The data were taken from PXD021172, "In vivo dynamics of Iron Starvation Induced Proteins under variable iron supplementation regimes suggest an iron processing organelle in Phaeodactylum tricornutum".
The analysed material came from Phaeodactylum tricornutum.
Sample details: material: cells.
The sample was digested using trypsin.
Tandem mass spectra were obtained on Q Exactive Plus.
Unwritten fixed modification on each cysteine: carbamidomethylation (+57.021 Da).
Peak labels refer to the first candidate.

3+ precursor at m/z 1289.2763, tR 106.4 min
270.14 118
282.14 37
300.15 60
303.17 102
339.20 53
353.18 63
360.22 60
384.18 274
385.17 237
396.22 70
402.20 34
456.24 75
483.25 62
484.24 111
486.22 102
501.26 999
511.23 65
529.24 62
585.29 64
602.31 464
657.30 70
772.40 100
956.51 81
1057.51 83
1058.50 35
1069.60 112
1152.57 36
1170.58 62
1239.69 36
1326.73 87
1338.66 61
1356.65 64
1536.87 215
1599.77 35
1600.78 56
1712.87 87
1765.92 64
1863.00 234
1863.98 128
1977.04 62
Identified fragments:
- 270.14: int PTA
- 300.15: int ALD
- 303.17: y3+
- 339.20: int PLQ
- 384.18: int PTAN
- 396.22: int GPLQ
- 483.25: y5-H2O+
- 484.24: y5-NH3+
- 501.26: y5+
- 511.23: b5-H2O+
- 529.24: b5+
- 585.29: y6-NH3+
- 602.31: y6+
- 657.30: b6+
- 1057.51: b10+
- 1152.57: b11-H2O+
- 1170.58: b11+
- 1338.66: b12-H2O+
- 1356.65: b12+
- 1599.77: b14+
- 1600.78: b14+ 13C
- 1712.87: b15+
Likeliest peptide: TCGPLQTALDLWKDISFNYTSTDTSDFSVTPTANV - 0.90
Formula: C170H257N41O60S
Precursor mass error: +0.8 ppm
Matched intensity: 63%
Protein match: Ribulose bisphosphate carboxylase large chain (rbcL, Q9TK52)
Residues: 456-490
Organism: Phaeodactylum tricornutum
Precursor neutral mass: 3864.807 Da
Probable co-eluting peptide: FLVLENPDNPISGIIALSYALYR/2 at m/z 1289.70, with b3+ 360.22, y6+ 772.40, y9+ 1069.60, y12+ 1326.73, y14+ 1536.87, y17+ 1863.00, y18+ 1977.04